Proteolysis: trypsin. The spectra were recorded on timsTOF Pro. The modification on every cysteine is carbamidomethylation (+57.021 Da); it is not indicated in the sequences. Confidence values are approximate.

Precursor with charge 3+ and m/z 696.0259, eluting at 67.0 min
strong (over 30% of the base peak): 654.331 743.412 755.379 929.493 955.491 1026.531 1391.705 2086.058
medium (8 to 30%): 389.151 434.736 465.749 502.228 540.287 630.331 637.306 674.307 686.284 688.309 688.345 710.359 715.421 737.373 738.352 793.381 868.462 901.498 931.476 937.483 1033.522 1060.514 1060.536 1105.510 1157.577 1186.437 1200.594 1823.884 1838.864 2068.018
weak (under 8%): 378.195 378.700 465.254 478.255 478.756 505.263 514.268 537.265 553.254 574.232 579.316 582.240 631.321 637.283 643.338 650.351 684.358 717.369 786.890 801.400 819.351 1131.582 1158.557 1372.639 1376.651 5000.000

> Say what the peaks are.
540.29 y4; 654.33 y5 +N; 755.38 y6 +T; 378.20 y6^2; 868.46 y7 +I; 434.74 y7^2; 955.49 y8 +S; 478.26 y8^2; 1026.53 y9 +A; 1157.58 y10 +M; 630.33 b5; 743.41 b6 +L; 929.49 b7 +W; 465.25 b7^2; 1060.54 b8 +M; 1131.58 b9 +A; 637.31 y5-NH3; 737.37 y6-H2O; 738.35 y6-NH3; 937.48 y8-H2O; 505.26 y9-NH3^2; 1200.59 b10-H2O; 715.42 a6; 901.50 a7; 2086.06 p; 389.15 int(LCD); 478.76 y8^2 iso1

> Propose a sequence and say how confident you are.
KILCDLWMASITNDHIR (near certain)

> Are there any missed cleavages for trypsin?
1, C-terminal to K1.

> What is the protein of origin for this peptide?
Apple domain-containing protein (QVE165_LOCUS13385, A0A814ENW4, Adineta steineri), residues 632 to 648; number of other genes with the same peptide: 7.

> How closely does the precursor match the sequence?
We calculate m/z 696.0239, so the error is +2.8 ppm.